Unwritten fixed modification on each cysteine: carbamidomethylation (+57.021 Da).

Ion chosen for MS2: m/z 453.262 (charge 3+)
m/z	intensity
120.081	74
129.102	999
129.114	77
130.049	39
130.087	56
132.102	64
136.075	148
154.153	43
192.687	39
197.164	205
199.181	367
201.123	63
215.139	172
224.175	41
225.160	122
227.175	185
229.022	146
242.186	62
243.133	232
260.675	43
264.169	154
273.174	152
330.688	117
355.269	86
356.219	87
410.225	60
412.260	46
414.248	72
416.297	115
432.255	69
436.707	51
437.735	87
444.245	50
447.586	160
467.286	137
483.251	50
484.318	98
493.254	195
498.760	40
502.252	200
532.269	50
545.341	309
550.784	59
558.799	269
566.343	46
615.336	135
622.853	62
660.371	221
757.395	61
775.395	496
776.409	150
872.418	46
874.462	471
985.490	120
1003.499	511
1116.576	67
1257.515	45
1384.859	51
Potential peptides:
1. KLIEVDDERKL | 0.90
Mods: none
Calculated mass: 1356.7613 Da
Measured neutral mass: 1356.764 Da
Residues whose order the peaks leave open: R9-K10
Interpreted peaks:
ion	m/z
y1	132.10
y3	416.30
y4	545.34
y4++	273.17
y5	660.37
y5++	330.69
y6	775.40
y7	874.46
y7++	437.74
y8	1003.50
y8++	502.25
y9++	558.80
y10++	615.34
b2	242.19
b3	355.27
b4	484.32
y4-H2O++	264.17
y8-H2O	985.49
y8-H2O++	493.25
b2-H2O	224.18
b2-NH3	225.16
b4-NH3	467.29
precursor-NH3+++	447.59
LI-CO internal	199.18
IE-CO internal	215.14
LI internal	227.18
IE internal	243.13
LIE internal	356.22
ERK internal	414.25
imm(R)	129.11

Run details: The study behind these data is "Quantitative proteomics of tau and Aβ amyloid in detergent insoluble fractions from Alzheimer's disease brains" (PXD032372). The sample was obtained from Homo sapiens. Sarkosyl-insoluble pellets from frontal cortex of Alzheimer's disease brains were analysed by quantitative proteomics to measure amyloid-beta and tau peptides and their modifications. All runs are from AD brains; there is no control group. Conditions of this sample: material: frontal cortex; clinical group: Alzheimer's disease. The enzyme used for digestion was Lys-N. The instrument was Orbitrap Eclipse, and the fragmentation method was HCD.